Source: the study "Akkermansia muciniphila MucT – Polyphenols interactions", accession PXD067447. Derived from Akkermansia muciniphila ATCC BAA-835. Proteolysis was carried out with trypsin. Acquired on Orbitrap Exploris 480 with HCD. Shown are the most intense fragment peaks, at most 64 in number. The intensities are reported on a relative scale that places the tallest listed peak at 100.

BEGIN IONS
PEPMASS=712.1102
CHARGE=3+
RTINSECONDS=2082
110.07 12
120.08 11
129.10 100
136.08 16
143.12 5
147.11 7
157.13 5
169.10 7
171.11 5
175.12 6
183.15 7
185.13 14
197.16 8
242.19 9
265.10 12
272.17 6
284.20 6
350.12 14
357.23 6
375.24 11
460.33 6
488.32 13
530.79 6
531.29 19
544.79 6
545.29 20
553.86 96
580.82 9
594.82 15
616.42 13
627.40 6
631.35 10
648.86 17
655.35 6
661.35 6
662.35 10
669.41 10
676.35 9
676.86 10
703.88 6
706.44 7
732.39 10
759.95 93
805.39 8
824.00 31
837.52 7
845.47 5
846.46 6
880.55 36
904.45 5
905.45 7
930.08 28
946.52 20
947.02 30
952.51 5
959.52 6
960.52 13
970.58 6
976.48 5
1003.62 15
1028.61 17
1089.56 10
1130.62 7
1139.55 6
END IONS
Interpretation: KFVLKPLSDIRPELILPR
Assignment confidence: 99%
Elemental formula: C101H172N26O24
Intensity explained: 45%
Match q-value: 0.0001
Source protein: 2-amino-4-hydroxy-6-hydroxymethyldihydropteridine pyrophosphokinase (Amuc_0256, B2UMF0)
Observed mass: 2133.309 Da
Ion assignments: 120.08 [immonium F]; 175.12 [y1]; 242.19 [int LK]; 272.17 [y2]; 357.23 [b3-H2O]; 375.24 [b3]; 460.33 [a4]; 488.32 [b4]; 553.86 [y9++]; 616.42 [b5]; 669.41 [y17+++]; 706.44 [prec-NH3+++]; 759.95 [y13++]; 824.00 [y14++]; 837.52 [y7]; 880.55 [y15++]; 930.08 [y16++]; 1003.62 [y17++]; 1028.61 [b9]